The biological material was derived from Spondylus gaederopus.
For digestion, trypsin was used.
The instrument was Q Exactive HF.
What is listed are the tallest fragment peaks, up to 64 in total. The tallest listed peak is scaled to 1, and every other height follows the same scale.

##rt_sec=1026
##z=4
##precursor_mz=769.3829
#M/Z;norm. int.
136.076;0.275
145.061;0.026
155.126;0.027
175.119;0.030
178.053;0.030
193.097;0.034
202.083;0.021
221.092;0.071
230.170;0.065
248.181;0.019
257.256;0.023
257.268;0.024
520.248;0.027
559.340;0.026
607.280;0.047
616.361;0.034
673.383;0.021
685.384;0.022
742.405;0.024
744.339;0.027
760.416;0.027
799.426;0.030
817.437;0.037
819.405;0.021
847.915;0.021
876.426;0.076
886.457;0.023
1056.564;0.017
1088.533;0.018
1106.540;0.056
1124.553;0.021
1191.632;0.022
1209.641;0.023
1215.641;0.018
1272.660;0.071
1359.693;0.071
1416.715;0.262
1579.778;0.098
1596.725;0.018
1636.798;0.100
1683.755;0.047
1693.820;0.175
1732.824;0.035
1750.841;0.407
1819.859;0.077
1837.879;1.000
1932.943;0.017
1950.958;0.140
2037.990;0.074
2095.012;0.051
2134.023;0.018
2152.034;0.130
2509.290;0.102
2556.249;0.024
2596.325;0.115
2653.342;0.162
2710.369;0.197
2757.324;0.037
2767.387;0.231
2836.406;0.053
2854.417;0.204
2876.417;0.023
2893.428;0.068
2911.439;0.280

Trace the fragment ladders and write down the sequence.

Precursor m/z 769.3829 at 4+ works out to 3073.502 Da neutral mass.

Reading the y ions from the C-terminus, with water plus a proton (19.018) as the start:
y1 175.119: +156.101 = R
y 520.248: +345.129 = a gap (residues unknown)
y 607.280: +87.032 = S
y 744.339: +137.059 = H
y 1215.641: +471.302 = a gap that could be K(+229.16) + N
y 1272.660: +57.019 = G
y 1359.693: +87.033 = S
y 1416.715: +57.022 = G
y 1579.778: +163.063 = Y
y 1636.798: +57.020 = G
y 1693.820: +57.022 = G
y 1750.841: +57.021 = G
y 1837.879: +87.038 = S
y 1950.958: +113.079 = L/I
y 2037.990: +87.032 = S
y 2095.012: +57.022 = G
y 2152.034: +57.022 = G
y 2509.290: +357.256 = K(+229.16)
y 2596.325: +87.035 = S
y 2653.342: +57.017 = G
y 2710.369: +57.027 = G
y 2767.387: +57.018 = G
y 2854.417: +87.030 = S
y 2911.439: +57.022 = G
From the last y ion up to MH+: 163.07 = Y

b ions read from the N-terminal end; the starting point is a proton (1.007):
b2 221.092: +220.085 = a gap that could be G + Y
b 1124.553: +903.461 = a gap (residues unknown)

Result: YGSGGGSK(+229.16)GGSLSGGGYGSG<471.302>HS<345.129>R, incomplete where a mass is shown. Read L as L or I.

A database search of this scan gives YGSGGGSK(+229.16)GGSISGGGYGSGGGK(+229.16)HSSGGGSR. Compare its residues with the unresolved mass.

471.302 = GGK(+229.16) (calculated 471.301)
345.129 = SGGGS (calculated 345.128)
Its calculated mass is 3073.497 Da, and the precursor gives 3073.502.

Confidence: very high
What each peak is: 136.076 = Y immonium | 145.061 = GS internal | 175.119 = y1+ | 193.097 = a2+ | 202.083 = GSG internal | 221.092 = b2+ | 230.170 = whole tag | 520.248 = y6+ | 559.340 = GGSK(+229.16) internal | 607.280 = y7+ | 744.339 = y8+ | 1106.540 = b11-H2O+ | 1124.553 = b11+ | 1215.641 = y11+ | 1272.660 = y12+ | 1359.693 = y13+ | 1416.715 = y14+ | 1579.778 = y15+ | 1636.798 = y16+ | 1693.820 = y17+ | 1732.824 = y18-H2O+ | 1750.841 = y18+ | 1819.859 = y19-H2O+ | 1837.879 = y19+ | 1932.943 = y20-H2O+ | 1950.958 = y20+ | 2037.990 = y21+ | 2095.012 = y22+ | 2134.023 = y23-H2O+ | 2152.034 = y23+ | 2509.290 = y24+ | 2596.325 = y25+ | 2653.342 = y26+ | 2710.369 = y27+ | 2767.387 = y28+ | 2836.406 = y29-H2O+ | 2854.417 = y29+ | 2893.428 = y30-H2O+ | 2911.439 = y30+